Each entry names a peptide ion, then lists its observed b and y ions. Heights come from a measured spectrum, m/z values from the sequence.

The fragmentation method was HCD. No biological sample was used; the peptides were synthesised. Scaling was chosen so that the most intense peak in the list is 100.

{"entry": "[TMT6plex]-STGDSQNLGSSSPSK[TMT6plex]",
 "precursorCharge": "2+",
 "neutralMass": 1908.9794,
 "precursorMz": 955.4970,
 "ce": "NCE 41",
 "peaks": {"317.202": [31.0, "b(1)"],"376.276": [41.0, "y(1)"],"418.250": [15.0, "b(2)"],"463.308": [10.0, "y(2)"],"475.271": [10.0, "b(3)"],"560.361": [84.0, "y(3)"],"590.298": [100.0, "b(4)"],"647.393": [27.0, "y(4)"],"677.330": [17.0, "b(5)"],"734.425": [15.0, "y(5)"],"805.389": [25.0, "b(6)"],"821.457": [13.0, "y(6)"],"878.478": [29.0, "y(7)"],"919.432": [41.0, "b(7)"],"991.562": [9.0, "y(8)"],"1032.516": [11.0, "b(8)"],"1089.537": [9.0, "b(9)"],"1105.605": [6.0, "y(9)"],"1176.569": [6.0, "b(10)"],"1263.601": [3.0, "b(11)"],"1320.696": [4.0, "y(11)"],"1350.633": [2.0, "b(12)"]}}

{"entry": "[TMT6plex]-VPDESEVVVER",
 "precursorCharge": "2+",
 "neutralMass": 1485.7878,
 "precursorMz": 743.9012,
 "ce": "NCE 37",
 "peaks": {"175.119": [52.0, "y(1)"],"304.162": [6.0, "y(2)"],"329.239": [84.0, "b(1)"],"403.230": [7.0, "y(3)"],"502.298": [7.0, "y(4)"],"541.318": [17.0, "b(3)"],"579.786": [1.0, "y(10)++"],"601.367": [19.0, "y(5)"],"670.361": [8.0, "b(4)"],"730.409": [4.0, "y(6)"],"757.393": [6.0, "b(5)"],"817.441": [17.0, "y(7)"],"886.436": [29.0, "b(6)"],"946.484": [42.0, "y(8)"],"985.504": [17.0, "b(7)"],"1061.511": [9.0, "y(9)"],"1084.572": [9.0, "b(8)"],"1158.564": [100.0, "y(10)"],"1183.641": [2.0, "b(9)"],"1312.683": [5.0, "b(10)"]}}

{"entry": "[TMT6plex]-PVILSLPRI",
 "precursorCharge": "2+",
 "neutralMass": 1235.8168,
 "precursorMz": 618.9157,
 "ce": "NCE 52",
 "peaks": {"288.203": [3.0, "y(2)"],"327.223": [8.0, "b(1)"],"385.256": [33.0, "y(3)"],"426.291": [100.0, "b(2)"],"498.340": [6.0, "y(4)"],"539.375": [97.0, "b(3)"],"585.372": [13.0, "y(5)"],"652.460": [43.0, "b(4)"],"698.456": [13.0, "y(6)"],"739.492": [17.0, "b(5)"],"811.540": [3.0, "y(7)"]}}

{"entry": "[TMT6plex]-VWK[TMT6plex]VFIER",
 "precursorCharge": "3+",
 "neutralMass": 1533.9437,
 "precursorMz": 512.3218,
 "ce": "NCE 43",
 "peaks": {"175.119": [100.0, "y(1)"],"304.162": [8.0, "y(2)"],"329.239": [30.0, "b(1)"],"417.246": [6.0, "y(3)"],"436.792": [56.0, "b(3)++"],"486.326": [57.0, "b(4)++"],"510.824": [6.0, "y(6)++"],"515.318": [9.0, "b(2)"],"559.860": [50.0, "b(5)++"],"564.314": [10.0, "y(4)"],"603.863": [23.0, "y(7)++"],"616.402": [8.0, "b(6)++"],"663.382": [9.0, "y(5)"],"680.923": [10.0, "b(7)++"],"1206.720": [4.0, "y(7)"]}}

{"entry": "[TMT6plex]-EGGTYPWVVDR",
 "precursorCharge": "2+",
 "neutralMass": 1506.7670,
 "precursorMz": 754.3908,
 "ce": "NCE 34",
 "peaks": {"175.119": [100.0, "y(1)"],"290.146": [8.0, "y(2)"],"359.213": [30.0, "b(1)"],"389.214": [7.0, "y(3)"],"416.234": [6.0, "b(2)"],"473.256": [7.0, "b(3)"],"488.283": [5.0, "y(4)"],"574.303": [31.0, "b(4)"],"674.362": [2.0, "y(5)"],"737.367": [81.0, "b(5)"],"771.415": [22.0, "y(6)"],"834.419": [4.0, "b(6)"],"934.478": [7.0, "y(7)"],"1020.499": [23.0, "b(7)"],"1035.526": [4.0, "y(8)"],"1092.547": [6.0, "y(9)"],"1119.567": [12.0, "b(8)"],"1149.569": [25.0, "y(10)"],"1218.636": [4.0, "b(9)"],"1333.663": [19.0, "b(10)"]}}

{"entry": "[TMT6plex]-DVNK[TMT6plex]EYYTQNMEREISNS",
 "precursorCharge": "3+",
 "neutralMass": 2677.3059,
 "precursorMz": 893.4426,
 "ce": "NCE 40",
 "peaks": {"106.050": [2.0, "y(1)"],"220.093": [6.0, "y(2)"],"307.125": [2.0, "y(3)"],"345.197": [100.0, "b(1)"],"444.266": [22.0, "b(2)"],"458.287": [22.0, "b(4)++"],"522.808": [57.0, "b(5)++"],"558.308": [23.0, "b(3)"],"604.340": [40.0, "b(6)++"],"685.871": [22.0, "b(7)++"],"705.353": [20.0, "y(6)"],"736.395": [15.0, "b(8)++"],"800.425": [12.0, "b(9)++"],"834.395": [3.0, "y(7)"],"857.446": [22.0, "b(10)++"],"915.566": [3.0, "b(4)"],"965.436": [4.0, "y(8)"],"987.488": [5.0, "b(12)++"],"1079.479": [7.0, "y(9)"],"1186.601": [3.0, "b(15)++"],"1308.585": [7.0, "y(11)"],"1471.648": [7.0, "y(12)"],"1634.712": [5.0, "y(13)"]}}

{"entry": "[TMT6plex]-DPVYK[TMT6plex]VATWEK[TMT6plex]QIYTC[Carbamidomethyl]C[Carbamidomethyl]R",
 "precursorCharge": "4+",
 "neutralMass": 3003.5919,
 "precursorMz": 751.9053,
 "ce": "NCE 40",
 "peaks": {"175.119": [34.0, "y(1)"],"335.150": [7.0, "y(2)"],"345.197": [100.0, "b(1)"],"442.250": [9.0, "b(2)"],"495.180": [3.0, "y(3)"],"531.323": [16.0, "b(5)++"],"541.318": [12.0, "b(3)"],"580.858": [9.0, "b(6)++"],"596.228": [6.0, "y(4)"],"616.376": [9.0, "b(7)++"],"666.900": [2.0, "b(8)++"],"669.062": [5.0, "b(11)+++"],"679.350": [5.0, "y(8)++"],"704.382": [7.0, "b(4)"],"711.749": [6.0, "b(12)+++"],"743.871": [2.0, "y(9)++"],"749.443": [2.0, "b(13)+++"],"759.291": [9.0, "y(5)"],"824.461": [3.0, "b(10)++"],"836.910": [2.0, "y(10)++"],"872.375": [7.0, "y(6)"],"887.434": [6.0, "y(11)++"],"972.487": [2.0, "y(13)++"],"1000.434": [4.0, "y(7)"],"1486.734": [2.0, "y(9)"]}}

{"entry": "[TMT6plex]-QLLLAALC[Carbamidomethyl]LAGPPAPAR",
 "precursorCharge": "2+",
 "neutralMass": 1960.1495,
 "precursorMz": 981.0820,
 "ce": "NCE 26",
 "peaks": {"175.119": [33.0, "y(1)"],"343.209": [17.0, "y(3)"],"358.229": [77.0, "b(1)"],"471.313": [79.0, "b(2)"],"584.397": [99.0, "b(3)"],"608.352": [49.0, "y(6)"],"665.373": [38.0, "y(7)"],"697.481": [68.0, "b(4)"],"736.410": [18.0, "y(8)"],"768.518": [58.0, "b(5)"],"839.555": [39.0, "b(6)"],"849.494": [22.0, "y(9)"],"1009.525": [34.0, "y(10)"],"1112.670": [19.0, "b(8)"],"1122.609": [41.0, "y(11)"],"1193.646": [68.0, "y(12)"],"1225.754": [16.0, "b(9)"],"1264.683": [100.0, "y(13)"],"1296.791": [35.0, "b(10)"],"1353.812": [42.0, "b(11)"],"1377.767": [82.0, "y(14)"],"1490.851": [55.0, "y(15)"],"1603.935": [36.0, "y(16)"]}}

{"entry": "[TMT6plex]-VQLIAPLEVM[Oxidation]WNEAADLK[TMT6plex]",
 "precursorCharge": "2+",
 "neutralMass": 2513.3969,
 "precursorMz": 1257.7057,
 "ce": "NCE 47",
 "peaks": {"329.239": [51.0, "b(1)"],"376.276": [18.0, "y(1)"],"457.297": [100.0, "b(2)"],"489.360": [25.0, "y(2)"],"570.381": [50.0, "b(3)"],"604.387": [5.0, "y(3)"],"675.424": [4.0, "y(4)"],"683.465": [22.0, "b(4)"],"746.461": [3.0, "y(5)"],"754.502": [13.0, "b(5)"],"964.639": [1.0, "b(7)"],"989.547": [1.0, "y(7)"],"1093.682": [1.0, "b(8)"]}}

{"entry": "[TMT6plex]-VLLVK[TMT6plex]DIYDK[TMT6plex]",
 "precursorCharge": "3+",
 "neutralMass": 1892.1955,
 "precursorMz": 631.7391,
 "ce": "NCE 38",
 "peaks": {"329.239": [50.0, "b(1)"],"376.276": [76.0, "y(1)"],"442.323": [28.0, "b(2)"],"491.303": [14.0, "y(2)"],"506.370": [15.0, "b(5)++"],"555.407": [25.0, "b(3)"],"563.884": [100.0, "b(6)++"],"620.426": [16.0, "b(7)++"],"654.366": [24.0, "y(3)"],"654.475": [13.0, "b(4)"],"669.905": [15.0, "y(7)++"],"701.957": [8.0, "b(8)++"],"726.447": [16.0, "y(8)++"],"759.471": [33.0, "b(9)++"],"767.450": [27.0, "y(4)"],"782.989": [32.0, "y(9)++"],"882.477": [11.0, "y(5)"],"1126.760": [2.0, "b(6)"]}}

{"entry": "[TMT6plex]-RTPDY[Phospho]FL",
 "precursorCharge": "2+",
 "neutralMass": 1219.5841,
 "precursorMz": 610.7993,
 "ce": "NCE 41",
 "peaks": {"132.102": [5.0, "y(1)"],"279.170": [5.0, "y(2)"],"350.203": [100.0, "b(4)++"],"386.271": [7.0, "b(1)"],"471.718": [16.0, "b(5)++"],"487.319": [1.0, "b(2)"],"545.252": [3.0, "b(6)++"],"699.399": [8.0, "b(4)"],"734.280": [1.0, "y(5)"],"942.428": [1.0, "b(5)"]}}

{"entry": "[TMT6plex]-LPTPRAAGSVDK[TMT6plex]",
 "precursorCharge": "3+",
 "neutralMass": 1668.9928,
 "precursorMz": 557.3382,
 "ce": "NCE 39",
 "peaks": {"343.254": [83.0, "b(1)"],"376.276": [60.0, "y(1)"],"397.758": [18.0, "b(5)++"],"440.307": [3.0, "b(2)"],"468.795": [2.0, "b(7)++"],"491.303": [32.0, "y(2)"],"540.822": [3.0, "b(9)++"],"541.355": [36.0, "b(3)"],"565.330": [13.0, "y(9)++"],"590.371": [13.0, "y(3)"],"615.854": [3.0, "y(10)++"],"647.869": [39.0, "b(11)++"],"664.380": [100.0, "y(11)++"],"677.403": [11.0, "y(4)"],"734.425": [24.0, "y(5)"],"805.462": [11.0, "y(6)"],"876.499": [13.0, "y(7)"]}}

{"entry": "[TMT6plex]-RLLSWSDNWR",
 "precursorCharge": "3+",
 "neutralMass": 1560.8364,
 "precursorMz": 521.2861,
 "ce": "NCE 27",
 "peaks": {"175.119": [11.0, "y(1)"],"193.639": [3.0, "b(1)++"],"250.181": [1.0, "b(2)++"],"306.723": [4.0, "b(3)++"],"350.239": [8.0, "b(4)++"],"361.198": [3.0, "y(2)"],"432.193": [2.0, "y(6)++"],"443.279": [4.0, "b(5)++"],"475.241": [41.0, "y(3)"],"486.795": [5.0, "b(6)++"],"544.309": [100.0, "b(7)++"],"590.268": [6.0, "y(4)"],"601.330": [26.0, "b(8)++"],"677.300": [14.0, "y(5)"],"694.370": [10.0, "b(9)++"],"863.379": [4.0, "y(6)"],"950.411": [2.0, "y(7)"]}}